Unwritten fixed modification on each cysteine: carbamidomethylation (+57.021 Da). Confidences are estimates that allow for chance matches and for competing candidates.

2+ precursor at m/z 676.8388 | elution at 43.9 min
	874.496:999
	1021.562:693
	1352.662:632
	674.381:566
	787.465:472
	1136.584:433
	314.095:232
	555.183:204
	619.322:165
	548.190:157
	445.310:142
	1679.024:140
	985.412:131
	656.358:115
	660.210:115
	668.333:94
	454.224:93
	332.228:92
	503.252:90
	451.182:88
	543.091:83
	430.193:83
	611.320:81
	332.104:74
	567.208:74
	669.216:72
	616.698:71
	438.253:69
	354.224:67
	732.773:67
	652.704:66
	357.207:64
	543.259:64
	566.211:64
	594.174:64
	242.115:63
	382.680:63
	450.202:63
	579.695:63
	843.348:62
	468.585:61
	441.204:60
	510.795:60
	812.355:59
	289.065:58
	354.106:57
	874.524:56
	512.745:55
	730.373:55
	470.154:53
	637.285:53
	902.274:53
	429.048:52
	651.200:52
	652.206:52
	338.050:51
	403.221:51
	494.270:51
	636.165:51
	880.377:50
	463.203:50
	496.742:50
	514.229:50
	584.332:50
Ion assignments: 874.496 y8 | 1021.562 y9 | 1352.662 precursor | 674.381 y6 | 787.465 y7 | 1136.584 y10 | 314.095 b3-H2O | 619.322 y11^2 | 548.190 b5-H2O | 445.310 y4 | 332.228 y3 | 451.182 internal-TDFS | 430.193 internal-SIND | 332.104 b3 | 566.211 b5
Peptide call: DTDFSINDLKGK
ID confidence: very strong
Mods: none; Chemical formula: C58H93N15O22; Error: +0.8 ppm; Bonds covered: 8 of 11; Neutral mass: 1351.663 Da

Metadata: Digest: trypsin. Acquisition instrument: timsTOF Pro.